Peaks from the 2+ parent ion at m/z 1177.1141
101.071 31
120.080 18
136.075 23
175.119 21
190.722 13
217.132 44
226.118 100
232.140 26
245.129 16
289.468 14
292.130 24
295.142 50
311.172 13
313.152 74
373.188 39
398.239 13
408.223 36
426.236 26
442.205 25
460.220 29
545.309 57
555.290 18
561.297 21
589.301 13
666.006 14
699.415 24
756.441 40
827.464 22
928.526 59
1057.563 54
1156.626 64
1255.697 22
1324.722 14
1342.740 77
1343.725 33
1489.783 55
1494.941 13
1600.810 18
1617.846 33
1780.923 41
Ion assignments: y_1+ +R at 175.119, y_2+ +G at 232.140, y_7+ at 699.415, y_8+ +G at 756.441, y_9+ +A at 827.464, y_10+ +T at 928.526, y_11+ +E at 1057.563, y_12+ +V at 1156.626, y_13+ +V at 1255.697, y_14+ +S at 1342.740, y_15+ +F at 1489.783, y_16+ +Q at 1617.846, y_17+ +Y at 1780.923, b_2+ +FP at 245.129, b_3+ +Q at 373.188, b_4+ +S at 460.220, y_14-H2O+ at 1324.722, y_16-NH3+ at 1600.810, b_4-H2O+ at 442.205, b_5-H2O+ at 555.290, a_2+ at 217.132, PQ internal at 226.118, YQ internal at 292.130, PQS-H2O internal at 295.142, PQS internal at 313.152, PQSL internal at 426.236, PQSLY internal at 589.301, immonium Q at 101.071, immonium F at 120.080, immonium Y at 136.075
Proposed peptide: FPQSLYQFSVVETAGPGTLVGR
Est. probability: 0.99
Could also be: none
Formula: C108H165N27O32
Theoretical neutral mass: 2352.2114 Da
Precursor mass error: +1.0 ppm
Intensity explained: 83%
Backbone bonds with an ion: 16 of 21

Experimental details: Recorded for this sample: run type: standard. Fragmented using HCD. The peptides are synthetic standards.